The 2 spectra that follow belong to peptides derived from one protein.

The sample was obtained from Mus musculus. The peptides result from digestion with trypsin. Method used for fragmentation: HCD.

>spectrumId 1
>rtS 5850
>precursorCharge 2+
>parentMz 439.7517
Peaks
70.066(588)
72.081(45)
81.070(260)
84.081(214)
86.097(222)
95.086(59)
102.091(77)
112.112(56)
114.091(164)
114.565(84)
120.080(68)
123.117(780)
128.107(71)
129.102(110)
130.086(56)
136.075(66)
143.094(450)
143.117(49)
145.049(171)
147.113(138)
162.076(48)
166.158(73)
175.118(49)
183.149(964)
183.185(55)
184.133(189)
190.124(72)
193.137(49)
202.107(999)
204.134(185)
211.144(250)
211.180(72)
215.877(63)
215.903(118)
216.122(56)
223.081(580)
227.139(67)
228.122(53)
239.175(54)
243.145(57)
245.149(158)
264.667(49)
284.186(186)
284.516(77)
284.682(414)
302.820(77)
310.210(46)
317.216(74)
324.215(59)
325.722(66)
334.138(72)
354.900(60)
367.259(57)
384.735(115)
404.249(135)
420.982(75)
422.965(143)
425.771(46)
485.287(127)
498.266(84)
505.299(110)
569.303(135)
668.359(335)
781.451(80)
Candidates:
1) PIYTSLGK (near certain, 99%)
Peaks accounted for: 147.113 (y1); 204.134 (y2); 317.216 (y3); 404.249 (y4); 505.299 (y5); 668.359 (y6); 781.451 (y7); 211.144 (b2); 129.102 (y1-H2O); 130.086 (y1-NH3); 183.149 (a2); 70.066 (P immonium); 84.081 (K-NH3 immonium); 86.097 (L/I immonium); 136.075 (Y immonium)

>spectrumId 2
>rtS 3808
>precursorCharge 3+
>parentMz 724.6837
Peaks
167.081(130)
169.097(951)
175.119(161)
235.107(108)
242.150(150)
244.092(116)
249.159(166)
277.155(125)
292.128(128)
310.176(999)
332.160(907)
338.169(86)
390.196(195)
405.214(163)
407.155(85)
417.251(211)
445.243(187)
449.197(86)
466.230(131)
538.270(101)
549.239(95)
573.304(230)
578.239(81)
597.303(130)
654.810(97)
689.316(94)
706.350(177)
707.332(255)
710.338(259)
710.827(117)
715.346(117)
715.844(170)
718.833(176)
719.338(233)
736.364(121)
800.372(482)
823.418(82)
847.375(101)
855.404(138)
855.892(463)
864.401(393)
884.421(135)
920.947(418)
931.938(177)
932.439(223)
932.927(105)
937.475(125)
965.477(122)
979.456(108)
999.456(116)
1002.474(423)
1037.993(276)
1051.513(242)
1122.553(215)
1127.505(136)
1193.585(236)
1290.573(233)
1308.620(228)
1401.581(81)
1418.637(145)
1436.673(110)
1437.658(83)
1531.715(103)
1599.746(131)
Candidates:
1) PAYLQYQDAANNLREDYK (near certain, 99%)
Peaks accounted for: 310.176 (y2); 710.338 (y5); 823.418 (y6); 937.475 (y7); 1051.513 (y8); 1122.553 (y9); 1193.585 (y10); 597.303 (y10^2); 1308.620 (y11); 654.810 (y11^2); 1436.673 (y12); 718.833 (y12^2); 1599.746 (y13); 800.372 (y13^2); 864.401 (y14^2); 920.947 (y15^2); 1002.474 (y16^2); 1037.993 (y17^2); 169.097 (b2); 332.160 (b3); 445.243 (b4); 573.304 (b5); 736.364 (b6); 979.456 (b8); 931.938 (b16^2); 855.404 (y14-H2O^2); 855.892 (y14-NH3^2); 719.338 (b6-NH3); 417.251 (a4); 235.107 (int AY); 242.150 (int LQ); 244.092 (int QD); 249.159 (int YL-CO); 277.155 (int YL); 292.128 (int QY); 405.214 (int YLQ); 407.155 (int YQD); 932.439 (b16^2+i)

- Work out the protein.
  Protein disulfide-isomerase A4 (Pdia4, P08003).

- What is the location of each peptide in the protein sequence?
  PAYLQYQDAANNLREDYK (311-328), PIYTSLGK (556-563).

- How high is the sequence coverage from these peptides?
  26/638 residues (4%).